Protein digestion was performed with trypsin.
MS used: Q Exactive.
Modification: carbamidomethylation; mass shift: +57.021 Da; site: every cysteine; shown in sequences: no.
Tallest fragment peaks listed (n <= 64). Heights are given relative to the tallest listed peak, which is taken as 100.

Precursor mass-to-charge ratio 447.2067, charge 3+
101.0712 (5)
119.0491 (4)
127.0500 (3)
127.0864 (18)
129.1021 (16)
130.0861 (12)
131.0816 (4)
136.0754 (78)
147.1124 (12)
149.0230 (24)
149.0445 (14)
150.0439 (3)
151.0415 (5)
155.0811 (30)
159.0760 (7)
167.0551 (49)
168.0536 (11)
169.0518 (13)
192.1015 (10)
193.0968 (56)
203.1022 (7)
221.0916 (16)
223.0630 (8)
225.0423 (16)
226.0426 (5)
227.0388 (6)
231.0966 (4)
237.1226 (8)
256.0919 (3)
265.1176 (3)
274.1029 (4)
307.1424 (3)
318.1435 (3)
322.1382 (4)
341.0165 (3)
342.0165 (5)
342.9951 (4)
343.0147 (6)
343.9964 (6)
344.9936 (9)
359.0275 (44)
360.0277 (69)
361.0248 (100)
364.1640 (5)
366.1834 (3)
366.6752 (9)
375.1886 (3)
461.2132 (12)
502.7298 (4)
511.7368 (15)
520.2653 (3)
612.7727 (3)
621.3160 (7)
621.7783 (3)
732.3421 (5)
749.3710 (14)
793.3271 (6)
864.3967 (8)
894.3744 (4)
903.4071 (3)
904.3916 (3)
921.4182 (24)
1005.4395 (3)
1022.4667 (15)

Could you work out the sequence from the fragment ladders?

Precursor m/z 447.2067 at 3+ works out to 1338.598 Da neutral mass.

From the C-terminus, the y series, with water plus one proton (19.018) as its origin:
y1 147.1124: +128.0946 = K
y2 307.1424: +160.0300 = C(+57.02)
y3 364.1640: +57.0216 = G
y4 520.2653: +156.1013 = R
y5 621.3160: +101.0507 = T
y6 749.3710: +128.0550 = Q
y7 864.3967: +115.0257 = D
y8 921.4182: +57.0215 = G
y9 1022.4667: +101.0485 = T
End of the y ladder to MH+: 317.14 = maybe M + W; order not shown

Take a proton (1.007) as the start and read the b series from the N-terminus:
b2 155.0811: +154.0738 = maybe G + P; order not shown
b3 318.1435: +163.0624 = Y

Result: [154.0738 Da]YTGDQTRGCK, incomplete where a mass is shown.

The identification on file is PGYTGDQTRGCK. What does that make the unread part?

154.0738 Da is PG, whose residues add up to 154.074.
Its calculated mass is 1338.599 Da, and the precursor gives 1338.598.

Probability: 99%
Annotated peaks:
| m/z | ion |
|---|---|
| 136.0754 | imm. Y |
| 155.0811 | b2 |
| 921.4182 | y8 |
| 127.0864 | a2 |
| 129.1021 | y1-H2O |
| 511.7368 | y9++ |
| 1022.4667 | y9 |
| 749.3710 | y6 |
| 461.2132 | y8++ |
| 147.1124 | y1 |
| 130.0861 | y1-NH3 |
| 366.6752 | y6-NH3++ |
| 864.3967 | y7 |
| 621.3160 | y5 |
| 101.0712 | imm. Q |
| 732.3421 | y6-NH3 |
| 364.1640 | y3 |
| 502.7298 | y9-H2O++ |
| 274.1029 | int. TGD |
| 322.1382 | int. GYT |
| 375.1886 | y6++ |
| 621.7783 | y11++ |
| 1005.4395 | y9-NH3 |
| 904.3916 | y8-NH3 |
| 612.7727 | y11-H2O++ |
| 318.1435 | b3 |
| 520.2653 | y4 |
| 307.1424 | y2 |
| 256.0919 | int. TGD-H2O |
| 366.1834 | y6-H2O++ |
| 903.4071 | y8-H2O |